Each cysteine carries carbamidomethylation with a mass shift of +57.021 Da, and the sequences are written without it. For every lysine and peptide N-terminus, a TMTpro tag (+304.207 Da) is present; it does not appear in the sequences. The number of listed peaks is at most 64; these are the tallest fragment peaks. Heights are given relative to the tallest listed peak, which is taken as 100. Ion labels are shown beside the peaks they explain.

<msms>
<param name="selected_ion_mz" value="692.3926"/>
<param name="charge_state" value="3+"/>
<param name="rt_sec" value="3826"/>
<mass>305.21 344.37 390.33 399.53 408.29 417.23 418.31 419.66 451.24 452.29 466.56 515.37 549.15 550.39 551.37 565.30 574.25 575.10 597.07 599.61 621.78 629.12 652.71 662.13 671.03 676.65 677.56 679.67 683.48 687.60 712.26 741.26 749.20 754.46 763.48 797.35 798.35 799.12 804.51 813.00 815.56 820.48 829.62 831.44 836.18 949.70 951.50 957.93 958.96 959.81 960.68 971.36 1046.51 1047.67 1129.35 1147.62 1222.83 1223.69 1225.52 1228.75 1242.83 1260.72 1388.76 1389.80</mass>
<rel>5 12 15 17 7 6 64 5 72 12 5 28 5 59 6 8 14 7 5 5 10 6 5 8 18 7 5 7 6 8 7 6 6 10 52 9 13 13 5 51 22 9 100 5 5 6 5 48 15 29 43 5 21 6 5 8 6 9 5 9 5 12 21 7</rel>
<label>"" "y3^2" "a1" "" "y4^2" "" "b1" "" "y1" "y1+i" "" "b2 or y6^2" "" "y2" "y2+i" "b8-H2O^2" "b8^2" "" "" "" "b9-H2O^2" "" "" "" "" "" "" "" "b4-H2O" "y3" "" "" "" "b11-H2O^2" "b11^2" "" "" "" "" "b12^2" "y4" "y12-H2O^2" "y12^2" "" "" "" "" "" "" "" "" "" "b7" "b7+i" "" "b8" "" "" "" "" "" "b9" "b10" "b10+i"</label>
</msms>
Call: IPGEETDTIQHVK, probability 0.99
PTMs: only the fixed ones
Calculated mass: 2074.1556 Da
Precursor error: +0.2 ppm
Bond coverage: 7 of 12
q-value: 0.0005
Observed mass: 2074.156 Da
Residues the ladder does not order: P2-D7

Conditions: Sample from Mus musculus. For digestion, trypsin was used. Peptides were fragmented with CID and the spectra were recorded on Orbitrap Eclipse. Fragments were measured at unit resolution, so match them within 0.5 m/z.